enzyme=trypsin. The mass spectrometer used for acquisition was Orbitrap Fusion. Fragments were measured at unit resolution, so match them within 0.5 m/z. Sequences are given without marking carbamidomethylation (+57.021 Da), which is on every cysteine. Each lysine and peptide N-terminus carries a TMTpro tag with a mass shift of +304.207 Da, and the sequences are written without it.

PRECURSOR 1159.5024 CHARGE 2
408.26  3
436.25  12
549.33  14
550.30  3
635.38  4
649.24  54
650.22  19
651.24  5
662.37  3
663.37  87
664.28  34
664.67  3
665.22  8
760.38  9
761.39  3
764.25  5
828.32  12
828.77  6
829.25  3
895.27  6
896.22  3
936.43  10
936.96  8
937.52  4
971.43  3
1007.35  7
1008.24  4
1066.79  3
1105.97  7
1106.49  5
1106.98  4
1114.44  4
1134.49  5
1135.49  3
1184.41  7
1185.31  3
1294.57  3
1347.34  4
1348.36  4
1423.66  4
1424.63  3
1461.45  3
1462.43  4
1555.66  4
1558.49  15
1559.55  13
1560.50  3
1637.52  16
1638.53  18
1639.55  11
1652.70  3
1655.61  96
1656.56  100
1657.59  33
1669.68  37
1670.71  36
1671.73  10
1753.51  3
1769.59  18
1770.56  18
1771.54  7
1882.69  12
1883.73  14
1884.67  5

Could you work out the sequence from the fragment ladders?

Precursor record: m/z 1159.5024 | charge 2+ | neutral mass 2316.990 Da.

y series, reading in from the C-terminus, initial value water plus a proton (19.018):
y? 649.24: +630.22 = a gap (residues unknown)
y? 764.25: +115.01 = D
y? 895.27: +131.02 = M
y? 1184.41: +289.14 = possibly C(+57.02) + E (order not shown)
y? 1347.34: +162.93 = Y
y? 1461.45: +114.11 = N
y? 1558.49: +97.04 = P
y? 1655.61: +97.12 = P
y? 1769.59: +113.98 = N
y? 1882.69: +113.10 = L/I
Subtracting the last y ion from MH+: 435.31 = M with the terminal +304.21

b series, N-terminal residue first, counted from a proton (1.007):
b1 436.25: +435.24 = M with the terminal +304.21
b2 549.33: +113.08 = L/I
b3 663.37: +114.04 = N
b4 760.38: +97.01 = P
b6 971.43: +211.05 = possibly N + P (order not shown)
b7 1134.49: +163.06 = Y
b8 1294.57: +160.08 = C(+57.02)
b9 1423.66: +129.09 = E
b11 1669.68: +246.02 = possibly D + M, or F + V, or M(+15.99) + V (order not shown)
Interval from the last b ion to the full peptide (MH+ less H2O): 630.31 = a gap (residues unknown)

Result: MLNPPNYCEMD[630.22], incomplete where a mass is shown. Mass does not tell L from I, so L stands for either.

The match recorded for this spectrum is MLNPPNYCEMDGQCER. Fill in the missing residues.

630.22 Da is GQC(cam)ER, whose residues add up to 630.254.
The whole peptide comes to 2316.992 Da, against 2316.990 measured.

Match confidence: very strong
Identified fragments: 649.24 (y5+); 764.25 (y6+); 895.27 (y7+); 1184.41 (y9+); 1347.34 (y10+); 1461.45 (y11+); 1558.49 (y12+); 1655.61 (y13+); 828.32 (y13++); 1769.59 (y14+); 1882.69 (y15+); 436.25 (b1+); 549.33 (b2+); 663.37 (b3+); 760.38 (b4+); 971.43 (b6+); 1134.49 (b7+); 1294.57 (b8+); 1423.66 (b9+); 1669.68 (b11+); 1007.35 (y8-NH3+); 1637.52 (y13-H2O+); 1638.53 (y13-NH3+); 1652.70 (b11-NH3+); 408.26 (a1+); 635.38 (a3+); 1106.49 (a7+); 550.30 (b2+ M+1); 650.22 (y5+ M+1); 664.28 (b3+ M+1); 761.39 (b4+ M+1); 896.22 (y7+ M+1); 1008.24 (y8-NH3+ M+1); 1135.49 (b7+ M+1); 1185.31 (y9+ M+1); 1424.63 (b9+ M+1); 1559.55 (y12+ M+1); 1639.55 (y13-NH3+ M+1); 1656.56 (y13+ M+1); 1670.71 (b11+ M+1); 1770.56 (y14+ M+1); 1883.73 (y15+ M+1)